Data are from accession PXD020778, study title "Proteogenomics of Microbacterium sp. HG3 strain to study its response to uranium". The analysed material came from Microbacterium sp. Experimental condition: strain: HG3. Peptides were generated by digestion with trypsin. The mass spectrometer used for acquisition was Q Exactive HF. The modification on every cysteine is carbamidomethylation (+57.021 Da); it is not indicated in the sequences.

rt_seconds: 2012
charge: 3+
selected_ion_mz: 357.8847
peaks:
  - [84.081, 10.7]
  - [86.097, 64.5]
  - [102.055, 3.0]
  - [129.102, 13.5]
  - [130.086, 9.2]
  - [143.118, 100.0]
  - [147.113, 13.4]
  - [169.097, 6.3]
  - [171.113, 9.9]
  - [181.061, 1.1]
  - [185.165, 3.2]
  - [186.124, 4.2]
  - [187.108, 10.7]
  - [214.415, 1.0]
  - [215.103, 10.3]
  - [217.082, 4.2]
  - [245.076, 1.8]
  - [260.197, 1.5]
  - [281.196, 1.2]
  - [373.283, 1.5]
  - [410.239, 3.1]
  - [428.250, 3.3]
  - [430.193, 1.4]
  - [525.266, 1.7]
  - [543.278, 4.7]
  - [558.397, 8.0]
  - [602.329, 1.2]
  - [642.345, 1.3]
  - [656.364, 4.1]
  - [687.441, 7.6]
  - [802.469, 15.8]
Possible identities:
  GLVDEGKLIK (very strong)
Theoretical neutral mass: 1070.6336 Da | Explained intensity: 91% | Bonds covered: 7 of 9
Fragment annotation:
- imm(K-NH3), 84.081
- imm(L/I), 86.097
- imm(E), 102.055
- y1-H2O+, 129.102
- y1-NH3+, 130.086
- a2+, 143.118
- y1+, 147.113
- b2+, 171.113
- GK internal, 186.124
- VD-CO internal, 187.108
- VD internal, 215.103
- DE-CO internal, 217.082
- DE internal, 245.076
- y2+, 260.197
- y3+, 373.283
- EGKL internal, 428.250
- DEGK internal, 430.193
- y5+, 558.397
- y6+, 687.441
- y7+, 802.469